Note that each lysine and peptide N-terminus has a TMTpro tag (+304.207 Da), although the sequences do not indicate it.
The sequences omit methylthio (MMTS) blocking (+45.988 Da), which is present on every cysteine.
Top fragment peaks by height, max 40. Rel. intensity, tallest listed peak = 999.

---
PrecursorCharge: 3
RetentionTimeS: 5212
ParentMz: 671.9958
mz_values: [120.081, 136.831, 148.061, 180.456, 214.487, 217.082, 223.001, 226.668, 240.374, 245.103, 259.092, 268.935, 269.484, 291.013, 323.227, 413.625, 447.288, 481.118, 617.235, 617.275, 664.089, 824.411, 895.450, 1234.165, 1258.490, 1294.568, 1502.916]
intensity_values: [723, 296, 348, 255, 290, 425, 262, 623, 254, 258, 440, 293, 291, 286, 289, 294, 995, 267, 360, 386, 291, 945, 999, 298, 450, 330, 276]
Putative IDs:
1) AAFDDAIAELDTLSEE, probability 0.85
2) anything else, probability 0.15
Elemental formula: C81[13C]7H137N17[15N]2O34
Calculated monoisotopic mass: 2012.9751 Da
Error: -4.7 ppm
Intensity explained: 40%
Backbone bonds with an ion: 4 of 15
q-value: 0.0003
Protein match: 14-3-3 protein epsilon (YWHAE, P62258)
Taxon: Homo sapiens
Measured neutral mass: 2012.966 Da
Cleavage: one end was not made by the enzyme
Ions assigned:
120.081,Imm-F
148.061,y1
259.092,y2-H2O
447.288,b2
824.411,b5
895.450,b6

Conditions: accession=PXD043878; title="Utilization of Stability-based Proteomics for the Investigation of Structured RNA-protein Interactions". The sample material stems from Homo sapiens. Sample conditions: strain: LNCaP; material: nuclear lysate. Digestion enzyme: trypsin. Which instrument and fragmentation? Orbitrap Exploris 480 and HCD.